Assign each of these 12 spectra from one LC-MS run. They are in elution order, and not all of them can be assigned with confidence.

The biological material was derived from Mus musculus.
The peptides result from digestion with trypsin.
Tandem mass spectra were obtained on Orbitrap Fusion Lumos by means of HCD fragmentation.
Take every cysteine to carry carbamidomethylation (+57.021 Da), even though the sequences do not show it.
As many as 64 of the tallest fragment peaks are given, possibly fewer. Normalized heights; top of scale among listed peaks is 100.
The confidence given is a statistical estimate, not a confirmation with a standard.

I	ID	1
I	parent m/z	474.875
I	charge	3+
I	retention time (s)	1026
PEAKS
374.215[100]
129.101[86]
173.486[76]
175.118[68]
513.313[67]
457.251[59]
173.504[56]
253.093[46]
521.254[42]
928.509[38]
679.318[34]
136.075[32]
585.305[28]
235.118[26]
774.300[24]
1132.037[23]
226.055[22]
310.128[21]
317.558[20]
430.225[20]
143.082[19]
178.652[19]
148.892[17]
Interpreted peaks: 175.118 is y_1 +R; 374.215 is y_3 +AQ; 521.254 is y_4 +M[Oxidation]; 143.082 is b_2 +AA; 774.300 is b_7; 457.251 is y_4-CH4SO; 136.075 is imm. Y
Peptide candidates:
1. AADHYSEQM[Oxidation]AQR (90%)
Molecular formula: C57H87N19O22S | Calculated monoisotopic mass: 1421.5994 Da | Share of listed intensity explained: 37% | Neutral mass: 1421.603 Da

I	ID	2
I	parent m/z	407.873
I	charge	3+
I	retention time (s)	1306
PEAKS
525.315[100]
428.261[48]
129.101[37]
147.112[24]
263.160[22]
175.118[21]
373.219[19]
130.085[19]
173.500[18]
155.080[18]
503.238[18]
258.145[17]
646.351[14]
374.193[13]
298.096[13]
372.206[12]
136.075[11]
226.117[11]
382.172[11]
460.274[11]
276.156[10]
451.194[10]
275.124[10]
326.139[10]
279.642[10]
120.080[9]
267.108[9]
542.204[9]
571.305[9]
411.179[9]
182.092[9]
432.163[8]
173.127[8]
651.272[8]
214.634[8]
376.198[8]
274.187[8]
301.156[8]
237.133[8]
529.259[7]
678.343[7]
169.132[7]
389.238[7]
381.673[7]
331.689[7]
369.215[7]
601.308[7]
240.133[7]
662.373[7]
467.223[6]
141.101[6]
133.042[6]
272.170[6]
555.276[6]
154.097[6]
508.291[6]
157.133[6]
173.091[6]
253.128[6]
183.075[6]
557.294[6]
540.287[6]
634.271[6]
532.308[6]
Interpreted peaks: 147.112 is y_1 +K; 276.156 is y_2 +E; 389.238 is y_3 +L; 460.274 is y_4 +A; 237.133 is b_2 +VH; 374.193 is b_3 +H; 503.238 is b_4 +E; 634.271 is b_5 +M; 381.673 is b_6++ +Q; 129.101 is y_1-H2O; 130.085 is y_1-NH3; 258.145 is y_2-H2O; 372.206 is y_3-NH3; 571.305 is y_5-NH3
Peptide candidates:
1. VHHEMQALEK (99%)
Molecular formula: C52H84N16O16S | Calculated monoisotopic mass: 1220.5972 Da | Share of listed intensity explained: 25% | Neutral mass: 1220.597 Da

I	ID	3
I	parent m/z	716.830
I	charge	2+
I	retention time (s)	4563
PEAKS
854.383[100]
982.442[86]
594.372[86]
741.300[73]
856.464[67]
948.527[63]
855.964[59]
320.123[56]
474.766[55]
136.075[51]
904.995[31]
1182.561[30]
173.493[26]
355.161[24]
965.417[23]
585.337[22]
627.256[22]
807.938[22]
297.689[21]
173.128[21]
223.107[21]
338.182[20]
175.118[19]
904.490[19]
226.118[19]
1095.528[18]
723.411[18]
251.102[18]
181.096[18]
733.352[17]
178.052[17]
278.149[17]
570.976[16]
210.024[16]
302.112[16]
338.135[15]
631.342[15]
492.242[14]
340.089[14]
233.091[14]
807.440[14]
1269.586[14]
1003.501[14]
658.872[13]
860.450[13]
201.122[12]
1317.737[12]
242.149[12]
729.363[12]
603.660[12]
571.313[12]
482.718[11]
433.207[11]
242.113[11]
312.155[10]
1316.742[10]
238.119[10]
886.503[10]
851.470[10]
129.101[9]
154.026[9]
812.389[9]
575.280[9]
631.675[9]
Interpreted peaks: 175.118 is y_1 +R; 338.182 is y_2 +Y; 627.256 is y_4 +CE; 741.300 is y_5 +N; 854.383 is y_6 +L; 982.442 is y_7 +Q; 1095.528 is y_8 +L; 1182.561 is y_9 +S; 1269.586 is y_10 +S; 251.102 is b_2 +YS; 338.135 is b_3 +S; 965.417 is y_7-NH3; 482.718 is y_7-H2O++; 233.091 is b_2-H2O; 320.123 is b_3-H2O; 433.207 is b_4-H2O; 223.107 is a_2; 136.075 is imm. Y
Peptide candidates:
1. YSSLQLNCEYR (99%)
Molecular formula: C61H93N17O21S | Calculated monoisotopic mass: 1431.6453 Da | Share of listed intensity explained: 39% | Neutral mass: 1431.645 Da

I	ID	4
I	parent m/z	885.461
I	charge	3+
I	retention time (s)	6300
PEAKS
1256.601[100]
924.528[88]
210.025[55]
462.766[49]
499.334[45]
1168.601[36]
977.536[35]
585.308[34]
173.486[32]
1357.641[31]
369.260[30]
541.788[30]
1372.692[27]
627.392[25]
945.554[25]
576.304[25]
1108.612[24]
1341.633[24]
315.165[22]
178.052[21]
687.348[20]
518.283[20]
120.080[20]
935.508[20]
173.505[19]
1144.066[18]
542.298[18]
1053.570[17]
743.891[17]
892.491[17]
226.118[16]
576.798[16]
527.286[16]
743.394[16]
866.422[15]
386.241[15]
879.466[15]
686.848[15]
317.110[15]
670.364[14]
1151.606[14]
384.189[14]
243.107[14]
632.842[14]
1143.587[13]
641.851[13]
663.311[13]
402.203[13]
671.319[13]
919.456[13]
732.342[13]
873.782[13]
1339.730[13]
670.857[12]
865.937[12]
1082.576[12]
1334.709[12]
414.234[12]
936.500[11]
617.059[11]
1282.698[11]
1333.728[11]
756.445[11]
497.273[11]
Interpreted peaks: 499.334 is y_4; 627.392 is y_5 +Q; 756.445 is y_6 +E; 414.234 is y_7++ +A; 924.528 is y_8 +P; 462.766 is y_8++; 1053.570 is y_9 +E; 527.286 is y_9++; 1168.601 is y_10 +D; 1372.692 is y_12 +GF; 686.848 is y_12++; 743.394 is y_13++ +L; 369.260 is b_3 +VLR; 935.508 is b_10; 1082.576 is b_11 +F; 541.788 is b_11++; 585.308 is b_12++ +S; 1282.698 is b_13 +L; 641.851 is b_13++; 1339.730 is b_14 +G; 670.364 is b_14++; 743.891 is b_15++ +F; 865.937 is b_17++ +DE; 518.283 is y_9-H2O++; 1151.606 is b_12-H2O; 576.304 is b_12-H2O++; 576.798 is b_12-NH3++; 632.842 is b_13-H2O++; 879.466 is precursor-H2O+++; 226.118 is int(QP); 120.080 is imm. F; 687.348 is y_12++ 13C
Peptide candidates:
1. VLRPPGGGSNFSLGFDEPAEQPVRK (99%)
Molecular formula: C118H184N34O36 | Calculated monoisotopic mass: 2653.3612 Da | Share of listed intensity explained: 52% | Neutral mass: 2653.361 Da

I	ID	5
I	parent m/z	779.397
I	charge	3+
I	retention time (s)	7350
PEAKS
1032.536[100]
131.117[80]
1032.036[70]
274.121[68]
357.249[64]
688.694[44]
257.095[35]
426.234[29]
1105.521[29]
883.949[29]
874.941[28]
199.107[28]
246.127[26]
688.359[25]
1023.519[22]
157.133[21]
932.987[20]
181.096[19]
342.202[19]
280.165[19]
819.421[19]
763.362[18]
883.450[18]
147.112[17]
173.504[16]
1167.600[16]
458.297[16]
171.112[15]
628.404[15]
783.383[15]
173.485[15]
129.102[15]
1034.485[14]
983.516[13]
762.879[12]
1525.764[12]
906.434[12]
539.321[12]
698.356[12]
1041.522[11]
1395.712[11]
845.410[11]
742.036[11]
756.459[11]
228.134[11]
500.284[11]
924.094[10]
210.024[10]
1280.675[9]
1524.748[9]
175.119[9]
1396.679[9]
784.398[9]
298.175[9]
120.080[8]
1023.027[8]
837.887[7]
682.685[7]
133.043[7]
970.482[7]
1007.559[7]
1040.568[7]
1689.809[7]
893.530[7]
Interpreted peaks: 147.112 is y_1 +K; 357.249 is y_3 +PL; 458.297 is y_4 +T; 628.404 is y_6 +GL; 756.459 is y_7 +Q; 893.530 is y_8 +H; 1007.559 is y_9 +N; 1167.600 is y_10 +C; 1280.675 is y_11 +I; 1395.712 is y_12 +D; 698.356 is y_12++; 1524.748 is y_13 +E; 762.879 is y_13++; 819.421 is y_14++ +L; 883.450 is y_15++ +Q; 932.987 is y_16++ +V; 983.516 is y_17++ +T; 1032.036 is y_18++ +P; 688.359 is y_18+++; 274.121 is b_2 +LC; 129.102 is y_1-H2O; 874.941 is y_15-NH3++; 1023.027 is y_18-H2O++; 1023.519 is y_18-NH3++; 246.127 is a_2; 280.165 is int(PTV-H2O); 298.175 is int(PTV); 426.234 is int(PTVQ); 539.321 is int(PTVQL); 133.043 is imm. C(cam); 688.694 is y_18+++ 13C; 883.949 is y_15++ 13C; 1032.536 is y_18++ 13C; 1525.764 is y_13 13C
Peptide candidates:
1. LCPTVQLEDICNHQGLTPLK (99%)
Molecular formula: C100H166N28O32S2 | Calculated monoisotopic mass: 2335.1664 Da | Share of listed intensity explained: 62% | Neutral mass: 2335.169 Da

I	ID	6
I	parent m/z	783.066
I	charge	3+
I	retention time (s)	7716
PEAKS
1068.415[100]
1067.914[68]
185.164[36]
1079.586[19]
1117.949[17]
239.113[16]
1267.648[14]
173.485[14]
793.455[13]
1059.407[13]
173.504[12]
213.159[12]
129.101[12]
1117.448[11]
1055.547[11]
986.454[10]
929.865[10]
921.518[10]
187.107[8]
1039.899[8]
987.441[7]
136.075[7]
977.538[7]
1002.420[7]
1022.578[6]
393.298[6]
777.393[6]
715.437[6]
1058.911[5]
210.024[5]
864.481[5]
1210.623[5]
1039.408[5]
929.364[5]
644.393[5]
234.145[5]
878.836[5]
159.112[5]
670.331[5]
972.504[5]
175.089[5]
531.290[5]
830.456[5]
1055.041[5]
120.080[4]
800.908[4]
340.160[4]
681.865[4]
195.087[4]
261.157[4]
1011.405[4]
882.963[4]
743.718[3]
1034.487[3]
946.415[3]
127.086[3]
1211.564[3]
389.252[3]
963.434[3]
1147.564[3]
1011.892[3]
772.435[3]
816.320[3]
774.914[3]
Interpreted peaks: 234.145 is y_2 +SK; 644.393 is y_6; 715.437 is y_7 +A; 830.456 is y_8 +D; 977.538 is y_9 +F; 1055.041 is y_19++; 239.113 is b_2 +TH; 340.160 is b_3 +T; 129.101 is y_1-H2O; 777.393 is precursor-NH3+++; 120.080 is imm. F; 1055.547 is y_19++ 13C
Peptide candidates:
1. THTMLGTEEEKLFDAPLSISK (90%)
Molecular formula: C103H167N25O35S | Calculated monoisotopic mass: 2346.1777 Da | Share of listed intensity explained: 14% | Neutral mass: 2346.176 Da
Likely also present: SVIGMGTGAGAYILTR (2+), giving 187.107 is b_2; 389.252 is y_3; 793.455 is y_7; 921.518 is y_9; 1079.586 is y_11; 1210.623 is y_12; 1267.648 is y_13

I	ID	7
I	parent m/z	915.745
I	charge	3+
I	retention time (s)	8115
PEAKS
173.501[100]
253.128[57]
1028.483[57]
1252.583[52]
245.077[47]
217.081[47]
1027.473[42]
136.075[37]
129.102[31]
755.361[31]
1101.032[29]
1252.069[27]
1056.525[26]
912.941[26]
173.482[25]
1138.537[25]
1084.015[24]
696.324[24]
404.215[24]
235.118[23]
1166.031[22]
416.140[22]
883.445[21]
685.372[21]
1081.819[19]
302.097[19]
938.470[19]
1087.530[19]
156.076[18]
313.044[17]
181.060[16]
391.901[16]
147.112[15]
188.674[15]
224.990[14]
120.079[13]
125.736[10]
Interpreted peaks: 147.112 is y_1 +K; 404.215 is y_4 +AGE; 696.324 is y_6 +YE; 1252.583 is y_11; 1027.473 is y_18++; 1084.015 is y_19++ +L; 245.077 is b_2 +DE; 302.097 is b_3 +G; 416.140 is b_4 +N; 129.102 is y_1-H2O; 217.081 is a_2; 136.075 is imm. Y
Peptide candidates:
1. DEGNYLDDALMKQDAQELYEAGEK (90%)
Molecular formula: C116H177N29O46S | Calculated monoisotopic mass: 2744.2123 Da | Share of listed intensity explained: 37% | Neutral mass: 2744.213 Da

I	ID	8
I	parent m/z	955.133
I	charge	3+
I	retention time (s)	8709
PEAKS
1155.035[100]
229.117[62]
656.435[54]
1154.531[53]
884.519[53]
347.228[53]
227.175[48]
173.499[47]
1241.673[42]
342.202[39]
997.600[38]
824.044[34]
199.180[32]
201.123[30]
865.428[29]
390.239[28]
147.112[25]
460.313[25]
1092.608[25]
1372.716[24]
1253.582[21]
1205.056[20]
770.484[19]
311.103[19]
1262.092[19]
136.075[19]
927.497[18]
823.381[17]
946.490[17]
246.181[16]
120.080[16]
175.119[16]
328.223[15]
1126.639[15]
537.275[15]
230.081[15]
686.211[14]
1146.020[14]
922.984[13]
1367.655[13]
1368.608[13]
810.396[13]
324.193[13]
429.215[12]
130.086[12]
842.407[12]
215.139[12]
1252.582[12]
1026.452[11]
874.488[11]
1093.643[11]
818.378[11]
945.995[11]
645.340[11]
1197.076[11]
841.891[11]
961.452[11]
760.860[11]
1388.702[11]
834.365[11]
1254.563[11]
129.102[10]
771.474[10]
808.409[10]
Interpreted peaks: 175.119 is y_1 +R; 645.340 is y_5; 808.409 is y_6 +Y; 865.428 is y_7 +G; 1252.582 is y_11; 1154.531 is y_22++; 1205.056 is y_23++ +T; 1367.655 is y_26++ +VII; 229.117 is b_2 +EV; 342.202 is b_3 +I; 1146.020 is y_22-NH3++; 324.193 is b_3-H2O; 201.123 is a_2; 328.223 is int(IIT); 136.075 is imm. Y; 1155.035 is y_22++ 13C
Peptide candidates:
1. EVIITPNSAWGGEGSLGCGIGYGYLHR (90%)
Molecular formula: C127H191N35O39S | Calculated monoisotopic mass: 2862.3759 Da | Share of listed intensity explained: 32% | Neutral mass: 2862.377 Da
Likely also present: ILYM[Oxidation]MDEINNPVLTVK (2+), giving 147.112 is y_1; 227.175 is b_2; 246.181 is y_2; 347.228 is y_3; 390.239 is b_3; 460.313 is y_4; 537.275 is b_4; 656.435 is y_6; 884.519 is y_8; 997.600 is y_9; 1126.639 is y_10; 1241.673 is y_11; 1372.716 is y_12

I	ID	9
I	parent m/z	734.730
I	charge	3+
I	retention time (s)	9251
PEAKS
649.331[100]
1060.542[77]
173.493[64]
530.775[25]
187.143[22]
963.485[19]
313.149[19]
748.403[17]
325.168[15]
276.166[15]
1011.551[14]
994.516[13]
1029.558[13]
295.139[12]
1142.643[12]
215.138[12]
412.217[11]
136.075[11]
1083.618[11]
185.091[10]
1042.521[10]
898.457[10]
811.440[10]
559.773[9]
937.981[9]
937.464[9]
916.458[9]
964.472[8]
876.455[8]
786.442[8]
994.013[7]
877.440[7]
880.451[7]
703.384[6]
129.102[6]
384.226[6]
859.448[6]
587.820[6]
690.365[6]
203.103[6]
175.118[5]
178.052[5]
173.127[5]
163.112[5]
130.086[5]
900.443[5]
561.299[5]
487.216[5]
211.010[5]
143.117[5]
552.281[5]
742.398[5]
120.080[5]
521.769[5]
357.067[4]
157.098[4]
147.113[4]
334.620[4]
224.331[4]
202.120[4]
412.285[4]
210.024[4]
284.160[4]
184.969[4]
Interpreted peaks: 175.118 is y_1 +R; 276.166 is y_2 +T; 552.281 is y_4 +FE; 649.331 is y_5 +P; 325.168 is y_5++; 748.403 is y_6 +V; 876.455 is y_7 +Q; 963.485 is y_8 +S; 1060.542 is y_9 +P; 530.775 is y_9++; 157.098 is b_2 +VG; 742.398 is b_8; 916.458 is b_10 +SS; 1029.558 is b_11 +L; 1142.643 is b_12 +L; 1042.521 is y_9-H2O; 521.769 is y_9-H2O++; 811.440 is b_9-H2O; 898.457 is b_10-H2O; 1011.551 is b_11-H2O; 129.102 is a_2; 185.091 is int(PS); 295.139 is int(PSQ-H2O); 313.149 is int(PSQ); 412.217 is int(PSQV); 120.080 is imm. F
Peptide candidates:
1. VGLGISQSSSLLPSQVPFETR (99%)
Molecular formula: C97H160N26O32 | Calculated monoisotopic mass: 2201.1692 Da | Share of listed intensity explained: 58% | Neutral mass: 2201.168 Da

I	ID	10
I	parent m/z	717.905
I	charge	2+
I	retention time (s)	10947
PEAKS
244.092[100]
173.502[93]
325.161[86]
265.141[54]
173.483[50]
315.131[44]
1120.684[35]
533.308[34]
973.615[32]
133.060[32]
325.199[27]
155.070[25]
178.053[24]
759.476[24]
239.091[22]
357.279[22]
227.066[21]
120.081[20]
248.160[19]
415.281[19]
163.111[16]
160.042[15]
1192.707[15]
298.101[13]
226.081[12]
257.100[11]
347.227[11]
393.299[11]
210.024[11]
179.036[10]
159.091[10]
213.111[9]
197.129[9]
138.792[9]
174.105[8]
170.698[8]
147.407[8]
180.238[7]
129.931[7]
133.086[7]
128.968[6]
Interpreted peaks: 248.160 is y_2 +TK; 347.227 is y_3 +V; 533.308 is y_4 +W; 759.476 is y_6 +LL; 973.615 is y_8 +TL; 1120.684 is y_9 +F; 244.092 is b_2 +DQ; 315.131 is b_3 +A; 226.081 is b_2-H2O; 227.066 is b_2-NH3; 298.101 is b_3-NH3; 120.081 is imm. F; 159.091 is imm. W
Peptide candidates:
1. DQAFTLLLWVTK (99%)
Molecular formula: C69H107N15O18 | Calculated monoisotopic mass: 1433.7919 Da | Share of listed intensity explained: 38% | Neutral mass: 1433.795 Da

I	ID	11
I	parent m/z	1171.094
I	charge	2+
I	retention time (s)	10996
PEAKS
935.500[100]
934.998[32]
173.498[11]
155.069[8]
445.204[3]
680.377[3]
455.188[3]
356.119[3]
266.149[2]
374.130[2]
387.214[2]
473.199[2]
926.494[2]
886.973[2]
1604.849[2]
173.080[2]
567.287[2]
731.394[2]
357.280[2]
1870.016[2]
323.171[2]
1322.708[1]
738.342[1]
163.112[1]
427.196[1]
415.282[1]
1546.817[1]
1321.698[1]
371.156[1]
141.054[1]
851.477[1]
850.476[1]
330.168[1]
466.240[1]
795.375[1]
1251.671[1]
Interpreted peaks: 466.240 is y_4; 567.287 is y_5 +T; 680.377 is y_6 +L; 850.476 is y_8 +AV; 1321.698 is y_13; 1546.817 is y_16 +PGA; 934.998 is y_20++; 374.130 is b_5; 473.199 is b_6 +V; 738.342 is b_9 +PPA; 356.119 is b_5-H2O; 455.188 is b_6-H2O; 445.204 is a_6; 266.149 is int(PPA); 323.171 is int(PPAG); 851.477 is y_8 13C; 1322.708 is y_13 13C
Peptide candidates:
1. DGGSGVPPAGPGAASEALAVLTSFGR (90%)
Molecular formula: C101H161N29O35 | Calculated monoisotopic mass: 2340.1710 Da | Share of listed intensity explained: 30% | Neutral mass: 2340.173 Da

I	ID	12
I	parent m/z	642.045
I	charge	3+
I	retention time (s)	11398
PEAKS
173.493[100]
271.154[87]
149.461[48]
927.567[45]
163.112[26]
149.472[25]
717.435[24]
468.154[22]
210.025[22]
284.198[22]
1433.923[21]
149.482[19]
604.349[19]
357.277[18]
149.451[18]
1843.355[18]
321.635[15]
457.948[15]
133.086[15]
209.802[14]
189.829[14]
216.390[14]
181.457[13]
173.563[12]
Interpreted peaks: 604.349 is y_5; 717.435 is y_6 +L; 927.567 is y_8 +PI; 284.198 is b_3 +GLL
Peptide candidates:
1. GLLALEGELTPILVQMVK (60%)
Neutral mass: 1923.113 Da